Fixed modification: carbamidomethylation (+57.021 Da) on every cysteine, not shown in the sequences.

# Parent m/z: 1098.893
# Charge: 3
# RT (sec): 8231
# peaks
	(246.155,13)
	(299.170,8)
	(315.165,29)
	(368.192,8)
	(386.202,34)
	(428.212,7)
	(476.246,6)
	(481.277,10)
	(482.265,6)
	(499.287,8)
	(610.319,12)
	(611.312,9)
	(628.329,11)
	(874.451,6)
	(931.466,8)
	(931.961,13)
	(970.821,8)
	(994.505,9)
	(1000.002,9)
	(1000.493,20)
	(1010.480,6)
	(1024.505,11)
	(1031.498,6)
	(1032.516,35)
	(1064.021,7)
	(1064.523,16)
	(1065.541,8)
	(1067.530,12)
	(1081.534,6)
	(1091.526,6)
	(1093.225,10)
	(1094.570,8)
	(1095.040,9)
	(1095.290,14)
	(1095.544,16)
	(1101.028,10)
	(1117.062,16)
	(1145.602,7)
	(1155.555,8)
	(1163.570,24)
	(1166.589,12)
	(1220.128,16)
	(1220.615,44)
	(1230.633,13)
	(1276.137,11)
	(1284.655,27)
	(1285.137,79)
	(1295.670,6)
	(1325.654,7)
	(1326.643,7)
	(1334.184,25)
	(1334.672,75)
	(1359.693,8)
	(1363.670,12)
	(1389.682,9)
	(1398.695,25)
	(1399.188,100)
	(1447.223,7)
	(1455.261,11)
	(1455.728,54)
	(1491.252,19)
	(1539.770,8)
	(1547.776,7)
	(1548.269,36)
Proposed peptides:
* TVNALEVELQAQHNLRDSLENTLTETEAR (99%)
Mods: none
Formula: C137H228N42O52
Explained intensity: 37%
Bonds covered: 14 of 28
Neutral mass: 3293.657 Da
Assigned peaks:
y2: 246.155
y4: 476.246
y10: 1163.570
y12: 1363.670
y15++: 874.451
y16++: 931.466
y17++: 1000.002
y18++: 1064.021
y21++: 1220.128
y22++: 1284.655
y23++: 1334.184
y24++: 1398.695
y25++: 1455.261
b3: 315.165
b4: 386.202
b5: 499.287
b6: 628.329
b14: 1547.776
y22-NH3++: 1276.137
y23-NH3++: 1325.654
y24-H2O++: 1389.682
b4-H2O: 368.192
b5-H2O: 481.277
b5-NH3: 482.265
b6-H2O: 610.319
b6-NH3: 611.312
p-NH3+++: 1093.225
internal-NAL: 299.170
internal-NALE: 428.212
y16++ iso1: 931.961
y18++ iso1: 1064.523

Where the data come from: Species listed for the study: Homo sapiens and Mus musculus. Proteolysis was carried out with trypsin. Instrument of acquisition: Q Exactive.